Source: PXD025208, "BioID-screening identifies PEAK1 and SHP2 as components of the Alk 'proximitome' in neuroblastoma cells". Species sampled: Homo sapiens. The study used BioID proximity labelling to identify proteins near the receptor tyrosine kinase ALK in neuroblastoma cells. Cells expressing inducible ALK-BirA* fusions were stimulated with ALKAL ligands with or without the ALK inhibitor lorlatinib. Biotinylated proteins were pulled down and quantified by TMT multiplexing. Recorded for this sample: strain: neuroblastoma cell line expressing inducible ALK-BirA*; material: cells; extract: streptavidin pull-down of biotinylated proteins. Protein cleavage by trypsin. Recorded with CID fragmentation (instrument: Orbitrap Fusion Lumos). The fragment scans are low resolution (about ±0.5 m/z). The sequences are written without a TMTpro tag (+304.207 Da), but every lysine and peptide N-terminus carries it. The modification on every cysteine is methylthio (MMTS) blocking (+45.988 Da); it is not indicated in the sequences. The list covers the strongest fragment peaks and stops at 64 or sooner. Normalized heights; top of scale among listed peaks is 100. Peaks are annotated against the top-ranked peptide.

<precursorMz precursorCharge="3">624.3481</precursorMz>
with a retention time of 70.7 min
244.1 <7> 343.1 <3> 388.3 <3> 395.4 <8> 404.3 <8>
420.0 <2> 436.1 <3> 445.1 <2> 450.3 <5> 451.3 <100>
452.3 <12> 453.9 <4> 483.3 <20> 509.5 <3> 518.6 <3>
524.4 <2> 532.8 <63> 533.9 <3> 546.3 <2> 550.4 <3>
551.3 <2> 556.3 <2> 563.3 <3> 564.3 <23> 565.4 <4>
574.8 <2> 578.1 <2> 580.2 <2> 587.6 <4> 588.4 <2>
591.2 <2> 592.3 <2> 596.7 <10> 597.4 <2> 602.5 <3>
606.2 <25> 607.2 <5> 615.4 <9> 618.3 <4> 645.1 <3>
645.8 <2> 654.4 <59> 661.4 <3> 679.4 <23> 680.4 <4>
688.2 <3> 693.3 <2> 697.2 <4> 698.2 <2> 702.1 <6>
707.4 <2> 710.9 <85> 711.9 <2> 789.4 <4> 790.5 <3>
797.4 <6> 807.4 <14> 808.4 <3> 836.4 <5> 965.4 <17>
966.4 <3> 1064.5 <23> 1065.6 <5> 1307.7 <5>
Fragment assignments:
y4-H2O(2+) 395.4
y4(2+) 404.3
y1 451.3
y1 isotope 452.3
y5(2+) 453.9
b6(2+) 483.3
b7(2+) 532.8
y2-H2O 546.3
y2 564.3
y2 isotope 565.4
b8(2+) 596.7
b9(2+) 654.4
y3-H2O 661.4
y3 679.4
y3 isotope 680.4
b4 707.4
b10(2+) 710.9
y4-H2O 789.4
y4 807.4
y4 isotope 808.4
b5 836.4
b6 965.4
b6 isotope 966.4
b7 1064.5
b7 isotope 1065.6
b9 1307.7
ID: DSLSEEVQDLK
Match confidence: 0.99
PTMs: only the fixed ones
Calculated mass: 1870.0181 Da
Mass error: +2.4 ppm
Intensity explained: 78%
Cleavages seen: 7 of 10
Protein's organism: Homo sapiens
Precursor neutral mass: 1870.022 Da
Order not shown by the fragments: D1-S4